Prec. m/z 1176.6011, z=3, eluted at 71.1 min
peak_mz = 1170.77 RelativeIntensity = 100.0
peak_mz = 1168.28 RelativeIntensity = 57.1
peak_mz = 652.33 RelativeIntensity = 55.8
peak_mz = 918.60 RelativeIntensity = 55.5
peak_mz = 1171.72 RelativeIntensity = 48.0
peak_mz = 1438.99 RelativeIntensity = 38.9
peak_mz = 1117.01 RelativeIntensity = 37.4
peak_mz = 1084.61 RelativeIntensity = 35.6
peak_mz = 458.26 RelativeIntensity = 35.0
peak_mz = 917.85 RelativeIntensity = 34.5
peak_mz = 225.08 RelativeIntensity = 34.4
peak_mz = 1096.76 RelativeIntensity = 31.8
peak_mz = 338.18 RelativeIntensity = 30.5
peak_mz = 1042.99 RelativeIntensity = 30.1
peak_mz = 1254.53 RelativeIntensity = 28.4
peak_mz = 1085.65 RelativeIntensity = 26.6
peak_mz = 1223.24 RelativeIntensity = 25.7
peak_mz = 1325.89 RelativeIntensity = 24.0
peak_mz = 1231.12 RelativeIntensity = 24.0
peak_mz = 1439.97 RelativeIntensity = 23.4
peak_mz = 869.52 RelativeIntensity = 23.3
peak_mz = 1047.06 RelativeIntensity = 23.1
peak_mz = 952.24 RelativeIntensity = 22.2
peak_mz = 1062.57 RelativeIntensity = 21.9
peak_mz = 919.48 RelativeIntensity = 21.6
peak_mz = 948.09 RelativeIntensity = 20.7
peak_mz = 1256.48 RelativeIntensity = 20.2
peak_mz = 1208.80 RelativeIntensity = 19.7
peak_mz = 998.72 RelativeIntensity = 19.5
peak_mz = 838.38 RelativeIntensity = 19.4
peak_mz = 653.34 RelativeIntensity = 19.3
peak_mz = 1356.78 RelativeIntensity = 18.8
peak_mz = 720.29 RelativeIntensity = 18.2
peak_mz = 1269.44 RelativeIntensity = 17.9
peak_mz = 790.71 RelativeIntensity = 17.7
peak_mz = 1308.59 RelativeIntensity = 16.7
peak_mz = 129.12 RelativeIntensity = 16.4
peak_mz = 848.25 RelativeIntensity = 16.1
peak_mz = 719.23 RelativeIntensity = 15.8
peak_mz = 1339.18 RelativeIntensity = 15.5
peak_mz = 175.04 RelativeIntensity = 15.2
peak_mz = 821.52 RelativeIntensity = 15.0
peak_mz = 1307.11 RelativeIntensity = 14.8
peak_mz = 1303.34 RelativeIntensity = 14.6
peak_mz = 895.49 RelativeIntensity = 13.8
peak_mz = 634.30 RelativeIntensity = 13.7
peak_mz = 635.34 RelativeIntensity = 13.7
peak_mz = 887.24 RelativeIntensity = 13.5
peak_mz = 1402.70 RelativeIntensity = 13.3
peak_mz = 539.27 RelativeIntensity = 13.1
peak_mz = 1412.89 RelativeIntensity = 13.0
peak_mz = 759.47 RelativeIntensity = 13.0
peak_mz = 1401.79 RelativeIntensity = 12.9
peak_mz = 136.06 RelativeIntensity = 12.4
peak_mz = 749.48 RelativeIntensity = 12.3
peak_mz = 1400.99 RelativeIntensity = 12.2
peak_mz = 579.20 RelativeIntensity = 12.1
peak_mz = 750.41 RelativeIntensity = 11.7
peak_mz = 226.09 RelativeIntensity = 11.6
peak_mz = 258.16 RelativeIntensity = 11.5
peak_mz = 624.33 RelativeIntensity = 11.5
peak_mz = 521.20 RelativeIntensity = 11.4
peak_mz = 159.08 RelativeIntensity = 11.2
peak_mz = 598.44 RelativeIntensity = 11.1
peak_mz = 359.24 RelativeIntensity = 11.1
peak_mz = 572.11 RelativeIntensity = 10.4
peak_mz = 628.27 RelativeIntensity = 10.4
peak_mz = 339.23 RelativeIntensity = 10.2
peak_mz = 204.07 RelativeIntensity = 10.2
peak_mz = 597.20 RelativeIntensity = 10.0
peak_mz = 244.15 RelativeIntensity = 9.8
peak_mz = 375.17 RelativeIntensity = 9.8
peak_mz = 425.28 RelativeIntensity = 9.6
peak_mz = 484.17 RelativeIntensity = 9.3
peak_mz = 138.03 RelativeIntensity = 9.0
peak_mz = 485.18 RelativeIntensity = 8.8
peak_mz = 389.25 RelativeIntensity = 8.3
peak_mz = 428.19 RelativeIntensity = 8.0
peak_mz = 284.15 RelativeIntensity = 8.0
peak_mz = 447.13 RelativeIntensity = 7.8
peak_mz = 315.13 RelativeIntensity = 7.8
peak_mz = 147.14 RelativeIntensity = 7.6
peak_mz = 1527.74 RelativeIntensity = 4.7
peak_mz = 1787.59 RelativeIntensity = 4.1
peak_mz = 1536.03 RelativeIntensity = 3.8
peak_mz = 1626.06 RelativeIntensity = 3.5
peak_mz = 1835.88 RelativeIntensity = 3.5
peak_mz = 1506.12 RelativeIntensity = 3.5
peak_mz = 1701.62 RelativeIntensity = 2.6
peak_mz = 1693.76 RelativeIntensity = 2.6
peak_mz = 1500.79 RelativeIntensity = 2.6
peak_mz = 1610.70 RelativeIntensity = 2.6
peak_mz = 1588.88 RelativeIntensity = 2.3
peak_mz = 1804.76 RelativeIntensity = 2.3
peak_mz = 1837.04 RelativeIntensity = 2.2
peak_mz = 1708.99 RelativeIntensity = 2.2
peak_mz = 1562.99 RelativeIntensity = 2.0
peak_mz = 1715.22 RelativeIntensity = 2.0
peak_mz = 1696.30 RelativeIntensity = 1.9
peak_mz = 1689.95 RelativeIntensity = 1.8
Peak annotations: 175.04 y1 | 458.26 y4 | 759.47 y7 | 1084.61 y10 | 1254.53 y12 | 869.52 y16(2+) | 917.85 y17(2+) | 1042.99 y19(2+) | 1438.99 y26(2+) | 225.08 b2 | 338.18 b3 | 425.28 b4 | 539.27 b5 | 652.33 b6 | 749.48 b7 | 375.17 b7(2+) | 1693.76 b15 | 1536.03 b28(2+) | 521.20 b5-H2O | 634.30 b6-H2O | 635.34 b6-NH3 | 624.33 a6 | 1170.77 p-H2O(3+) | 136.06 imm. Y | 653.34 b6 iso1 | 1085.65 y10 iso1
Sequence: SHLSNLPNYAAFQHIPFQAHGLPEVSVDSPVR 0.98
Calculated monoisotopic mass: 3526.7746 Da
Precursor error: +2.0 ppm
Share of listed intensity explained: 38%
Backbone bonds with an ion: 14 of 31
From protein: USP6 N-terminal-like protein (Usp6nl, Q80XC3)
Species: Mus musculus
Neutral mass: 3526.781 Da
Order taken from the database: S1-H2, N8-Q13, H14-I15, F17-H20, G21-L22, P23-V25, S26-D28, S29-V31

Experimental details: Organism of origin: Mus musculus. Sample conditions: strain: TX1072 female embryonic stem cell line or derived clone; material: embryonic stem cell nuclear extract; extract: anti-FLAG immunoprecipitation, on-bead digest. Enzyme used for proteolysis: trypsin. Spectra from Orbitrap Fusion, fragmentation method HCD. The fragment scans are low resolution (about ±0.5 m/z).